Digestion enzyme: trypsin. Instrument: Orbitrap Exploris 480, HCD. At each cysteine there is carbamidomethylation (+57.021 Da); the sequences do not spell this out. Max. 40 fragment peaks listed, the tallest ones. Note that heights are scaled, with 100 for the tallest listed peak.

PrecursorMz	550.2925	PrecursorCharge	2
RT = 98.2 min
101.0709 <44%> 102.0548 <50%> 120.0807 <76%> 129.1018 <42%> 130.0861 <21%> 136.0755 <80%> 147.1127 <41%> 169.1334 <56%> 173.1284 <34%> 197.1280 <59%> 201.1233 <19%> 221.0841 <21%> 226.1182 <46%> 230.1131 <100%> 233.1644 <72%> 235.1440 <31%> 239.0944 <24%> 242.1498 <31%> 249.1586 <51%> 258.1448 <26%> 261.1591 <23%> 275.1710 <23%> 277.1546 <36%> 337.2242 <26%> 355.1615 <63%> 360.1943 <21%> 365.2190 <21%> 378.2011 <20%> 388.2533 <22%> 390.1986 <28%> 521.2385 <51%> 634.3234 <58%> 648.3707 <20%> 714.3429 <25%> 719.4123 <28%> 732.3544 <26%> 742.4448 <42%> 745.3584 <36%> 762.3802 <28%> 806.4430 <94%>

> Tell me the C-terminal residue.
K, lysine.

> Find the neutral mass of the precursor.
Evaluating 2 × (m/z − 1.00728) gives 1098.570 Da.

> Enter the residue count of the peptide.
9 residues long.

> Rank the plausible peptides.
1) [Gln->pyro-Glu]-QLIQLMNEK (prob. 99%)

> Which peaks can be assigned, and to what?
197.1280 [a2]; 634.3234 [y5]; 521.2385 [y4]; 102.0548 [immonium E]; 101.0709 [immonium Q]; 129.1018 [y1-H2O]; 147.1127 [y1]; 745.3584 [y6-NH3]; 762.3802 [y6]; 390.1986 [y3]; 258.1448 [y2-H2O]; 130.0861 [y1-NH3]
Likely interfering peptide: LYTPQEISAM[Oxidation]ILQK (3+, m/z 550.96): 275.1710 [y2]; 277.1546 [b2]; 378.2011 [b3]; 388.2533 [y3]; 648.3707 [y5]; 719.4123 [y6]; 732.3544 [b6]; 806.4430 [y7]